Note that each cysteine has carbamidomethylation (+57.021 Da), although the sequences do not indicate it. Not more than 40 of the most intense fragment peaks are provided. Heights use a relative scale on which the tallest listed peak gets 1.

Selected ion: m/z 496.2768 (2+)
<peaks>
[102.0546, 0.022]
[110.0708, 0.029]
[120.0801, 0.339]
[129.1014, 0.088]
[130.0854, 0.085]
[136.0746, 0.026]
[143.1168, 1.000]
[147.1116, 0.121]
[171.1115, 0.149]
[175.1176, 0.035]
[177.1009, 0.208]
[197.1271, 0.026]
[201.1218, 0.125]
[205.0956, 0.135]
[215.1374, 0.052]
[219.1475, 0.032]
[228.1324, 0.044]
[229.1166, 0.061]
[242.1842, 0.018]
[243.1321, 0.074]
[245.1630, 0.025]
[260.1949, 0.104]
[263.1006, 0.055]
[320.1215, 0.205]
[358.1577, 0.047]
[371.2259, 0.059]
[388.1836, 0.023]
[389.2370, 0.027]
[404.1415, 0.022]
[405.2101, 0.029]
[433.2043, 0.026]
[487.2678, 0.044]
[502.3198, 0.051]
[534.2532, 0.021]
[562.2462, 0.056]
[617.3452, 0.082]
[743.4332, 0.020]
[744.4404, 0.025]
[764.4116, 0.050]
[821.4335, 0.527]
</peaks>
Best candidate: GIGFDLEIK
Probability: 99%
Also possible: none in contention
PTMs: none
Theoretical neutral mass: 990.5386 Da
Error: +0.5 ppm
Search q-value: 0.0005
Precursor neutral mass: 990.539 Da
Order not fixed by the main ion series: G1-I2
Matched peaks:
<peaks>
[102.0546, 0.022] "E immonium"
[110.0708, 0.029] "?"
[120.0801, 0.339] "F immonium"
[129.1014, 0.088] "y1-H2O"
[130.0854, 0.085] "y1-NH3"
[136.0746, 0.026] "?"
[143.1168, 1.000] "a2"
[147.1116, 0.121] "y1"
[171.1115, 0.149] "b2"
[175.1176, 0.035] "?"
[177.1009, 0.208] "internal GF-CO"
[197.1271, 0.026] "?"
[201.1218, 0.125] "internal DL-CO"
[205.0956, 0.135] "internal GF"
[215.1374, 0.052] "internal LE-CO"
[219.1475, 0.032] "?"
[228.1324, 0.044] "b3"
[229.1166, 0.061] "internal DL"
[242.1842, 0.018] "y2-H2O"
[243.1321, 0.074] "internal LE"
[245.1630, 0.025] "?"
[260.1949, 0.104] "y2"
[263.1006, 0.055] "internal FD"
[320.1215, 0.205] "internal GFD"
[358.1577, 0.047] "internal DLE"
[371.2259, 0.059] "y3-H2O"
[388.1836, 0.023] "?"
[389.2370, 0.027] "y3"
[404.1415, 0.022] "?"
[405.2101, 0.029] "?"
[433.2043, 0.026] "internal IGFD"
[487.2678, 0.044] "prec-H2O(2+)"
[502.3198, 0.051] "y4"
[534.2532, 0.021] "?"
[562.2462, 0.056] "?"
[617.3452, 0.082] "y5"
[743.4332, 0.020] "?"
[744.4404, 0.025] "?"
[764.4116, 0.050] "y6"
[821.4335, 0.527] "y7"
</peaks>

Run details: Biological source: Brugia malayi. Experimental condition: material: microfilariae; time: microfilariae; treatment: PNGase F deglycosylation in 18O water; extract: total tryptic peptides (no enrichment). Proteins were proteolysed with trypsin. Instrument: Q Exactive; fragmentation: HCD.